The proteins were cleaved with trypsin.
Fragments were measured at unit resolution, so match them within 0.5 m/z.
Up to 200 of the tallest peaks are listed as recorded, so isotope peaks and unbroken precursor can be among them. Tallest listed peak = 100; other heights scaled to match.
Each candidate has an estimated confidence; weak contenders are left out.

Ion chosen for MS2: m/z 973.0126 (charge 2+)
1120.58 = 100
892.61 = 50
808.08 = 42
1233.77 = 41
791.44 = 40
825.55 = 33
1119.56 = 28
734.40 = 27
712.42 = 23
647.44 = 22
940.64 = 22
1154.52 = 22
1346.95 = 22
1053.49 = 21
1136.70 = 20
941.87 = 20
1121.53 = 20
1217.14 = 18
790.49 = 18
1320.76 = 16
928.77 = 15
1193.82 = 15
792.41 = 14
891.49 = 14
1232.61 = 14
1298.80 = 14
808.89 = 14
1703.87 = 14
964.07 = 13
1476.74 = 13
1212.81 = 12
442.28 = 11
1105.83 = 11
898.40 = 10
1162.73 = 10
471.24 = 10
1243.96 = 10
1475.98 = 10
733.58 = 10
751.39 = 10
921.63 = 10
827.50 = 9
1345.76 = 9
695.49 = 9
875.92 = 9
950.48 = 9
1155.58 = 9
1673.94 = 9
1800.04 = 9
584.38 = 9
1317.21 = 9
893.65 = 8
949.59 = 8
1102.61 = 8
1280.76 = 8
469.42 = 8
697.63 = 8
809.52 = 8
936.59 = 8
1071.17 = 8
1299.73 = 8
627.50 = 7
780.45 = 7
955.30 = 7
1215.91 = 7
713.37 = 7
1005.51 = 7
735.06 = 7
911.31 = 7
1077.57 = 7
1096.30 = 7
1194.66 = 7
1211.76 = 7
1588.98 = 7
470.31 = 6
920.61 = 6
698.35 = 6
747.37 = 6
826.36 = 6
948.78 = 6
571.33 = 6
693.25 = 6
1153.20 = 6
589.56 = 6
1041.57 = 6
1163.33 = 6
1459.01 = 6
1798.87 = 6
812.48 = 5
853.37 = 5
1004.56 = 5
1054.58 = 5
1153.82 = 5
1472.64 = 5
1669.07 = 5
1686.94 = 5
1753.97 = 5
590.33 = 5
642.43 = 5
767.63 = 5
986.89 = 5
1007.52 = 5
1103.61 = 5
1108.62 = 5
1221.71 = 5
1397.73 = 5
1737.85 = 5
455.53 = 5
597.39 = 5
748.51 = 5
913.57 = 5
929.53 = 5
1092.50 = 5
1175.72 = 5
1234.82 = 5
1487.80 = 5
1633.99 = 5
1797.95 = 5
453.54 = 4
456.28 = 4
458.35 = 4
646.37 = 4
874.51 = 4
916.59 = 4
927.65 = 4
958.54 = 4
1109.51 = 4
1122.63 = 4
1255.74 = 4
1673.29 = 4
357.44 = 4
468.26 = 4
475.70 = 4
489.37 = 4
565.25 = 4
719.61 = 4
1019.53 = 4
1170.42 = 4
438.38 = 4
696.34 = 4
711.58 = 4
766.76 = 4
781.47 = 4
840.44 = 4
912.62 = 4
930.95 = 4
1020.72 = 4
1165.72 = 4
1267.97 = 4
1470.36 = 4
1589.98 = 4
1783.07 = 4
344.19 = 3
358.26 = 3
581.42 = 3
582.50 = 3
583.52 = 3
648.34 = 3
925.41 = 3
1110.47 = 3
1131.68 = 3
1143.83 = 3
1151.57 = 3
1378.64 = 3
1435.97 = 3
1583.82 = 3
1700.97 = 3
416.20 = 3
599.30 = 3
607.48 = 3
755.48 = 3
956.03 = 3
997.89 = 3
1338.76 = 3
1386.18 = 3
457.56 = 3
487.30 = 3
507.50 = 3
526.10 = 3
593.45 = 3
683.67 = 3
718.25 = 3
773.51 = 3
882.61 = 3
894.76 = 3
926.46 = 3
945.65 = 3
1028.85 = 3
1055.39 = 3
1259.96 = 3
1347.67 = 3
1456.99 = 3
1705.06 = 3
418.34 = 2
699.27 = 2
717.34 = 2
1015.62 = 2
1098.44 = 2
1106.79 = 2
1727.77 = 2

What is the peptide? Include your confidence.
IQDIEIIDLTGSGDNTLK
Est. probability: 0.99

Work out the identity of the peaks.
[(442.28, "a4"), (571.33, "a5"), (581.42, "b5-H2O"), (599.30, "b5"), (647.44, "y6"), (648.34, "y6 13C"), (695.49, "b6-NH3"), (696.34, "b6-NH3 13C"), (712.42, "b6"), (713.37, "b6 13C"), (734.40, "y7"), (791.44, "y8"), (792.41, "y8 13C"), (825.55, "b7"), (826.36, "b7 13C"), (874.51, "y9-H2O"), (892.61, "y9"), (893.65, "y9 13C"), (912.62, "a8"), (940.64, "b8"), (964.07, "precursor-H2O++"), (1005.51, "y10"), (1053.49, "b9"), (1054.58, "b9 13C"), (1102.61, "y11-H2O"), (1120.58, "y11"), (1121.53, "y11 13C"), (1136.70, "b10-H2O"), (1154.52, "b10"), (1155.58, "b10 13C"), (1193.82, "b11-H2O"), (1211.76, "b11"), (1233.77, "y12"), (1234.82, "y12 13C"), (1280.76, "b12-H2O"), (1298.80, "b12"), (1299.73, "b12 13C"), (1338.76, "b13-NH3"), (1346.95, "y13"), (1475.98, "y14"), (1588.98, "y15"), (1589.98, "y15 13C"), (1703.87, "y16"), (1705.06, "y16 13C"), (1798.87, "b17")]

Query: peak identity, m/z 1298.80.
m/z 1298.80 is identified as b12, representing the first 12 residues (IQDIEIIDLTGS), charge 1+.

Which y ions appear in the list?
y6, y7, y8, y9, y10, y11, y12, y13, y14, y15 and y16.

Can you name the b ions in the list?
b5, b6, b7, b8, b9, b10, b11, b12 and b17.